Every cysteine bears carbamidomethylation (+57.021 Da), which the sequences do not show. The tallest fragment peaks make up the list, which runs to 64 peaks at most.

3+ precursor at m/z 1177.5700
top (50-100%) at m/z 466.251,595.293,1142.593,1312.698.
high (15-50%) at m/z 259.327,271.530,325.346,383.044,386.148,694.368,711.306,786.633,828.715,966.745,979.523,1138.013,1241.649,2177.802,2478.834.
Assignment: LDPQCWGVNVQPYSGSPANFAVYTALVEPHGR via the M+1 peak (prob. 55%) / other (prob. 45%)
Ion assignments: 386.15 [int PQC]; 466.25 [y4]; 595.29 [y5]; 694.37 [y6]; 979.52 [y9]; 1142.59 [y10]; 1312.70 [y12]

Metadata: The origin of the sample is Homo sapiens. Experimental condition: material: colon mucosa biopsy (sigmoid); clinical group: healthy control; method: nanoLC C18, Q Exactive Plus, positive DDA, label-free. Protease used: trypsin. Fragmentation was carried out by HCD.